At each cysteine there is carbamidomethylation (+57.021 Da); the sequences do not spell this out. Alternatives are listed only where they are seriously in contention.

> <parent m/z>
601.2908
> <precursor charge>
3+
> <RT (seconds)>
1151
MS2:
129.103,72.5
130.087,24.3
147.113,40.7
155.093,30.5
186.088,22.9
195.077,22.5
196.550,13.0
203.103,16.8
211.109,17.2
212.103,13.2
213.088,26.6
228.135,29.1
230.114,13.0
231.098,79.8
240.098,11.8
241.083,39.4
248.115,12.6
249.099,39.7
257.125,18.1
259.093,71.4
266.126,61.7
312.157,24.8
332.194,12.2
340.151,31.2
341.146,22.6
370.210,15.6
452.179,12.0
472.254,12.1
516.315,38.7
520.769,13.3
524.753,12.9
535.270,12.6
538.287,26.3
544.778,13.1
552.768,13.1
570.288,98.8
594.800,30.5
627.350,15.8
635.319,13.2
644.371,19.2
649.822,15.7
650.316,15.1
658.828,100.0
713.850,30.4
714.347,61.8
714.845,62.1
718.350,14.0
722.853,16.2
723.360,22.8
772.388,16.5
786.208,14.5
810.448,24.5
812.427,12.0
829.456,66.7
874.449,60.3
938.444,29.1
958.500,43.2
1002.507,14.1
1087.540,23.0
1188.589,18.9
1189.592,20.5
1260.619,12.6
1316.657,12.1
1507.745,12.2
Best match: EEVQGATEEGQQGPSKK - very strong
PTMs: none; Error: +0.9 ppm; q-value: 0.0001; From protein: Aspartate--tRNA ligase, cytoplasmic (DARS1, A0A671XKG4); Precursor neutral mass: 1800.851 Da
Peak assignments: y1-H2O at 129.103; y1-NH3 at 130.087; y1 at 147.113; int QG at 186.088; int GAT-H2O at 212.103; int VQ at 228.135; int GAT at 230.114; a2 at 231.098; b2-H2O at 241.083; int QQ at 257.125; b2 at 259.093; b3-H2O at 340.151; int GPSK at 370.210; y5 at 516.315; y10-H2O(2+) at 535.270; y11(2+) at 594.800; y6-NH3 at 627.350; y6 at 644.371; y13-H2O(2+) at 649.822; y13-NH3(2+) at 650.316; y13(2+) at 658.828; y14-H2O(2+) at 713.850; y14-NH3(2+) at 714.347; y14-NH3(2+) M+1 at 714.845; y14(2+) at 722.853; y14(2+) M+1 at 723.360; y15(2+) at 772.388; y8-NH3 at 812.427; y8 at 829.456; y9 at 958.500; y10 at 1087.540; y11 at 1188.589; y11 M+1 at 1189.592; y13 at 1316.657

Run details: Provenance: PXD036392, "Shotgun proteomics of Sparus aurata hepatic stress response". The sample is from Sparus aurata. The sample: material: liver; trial: overcrowding; time: 54 days. The protease here was trypsin. Instrument used: Q Exactive.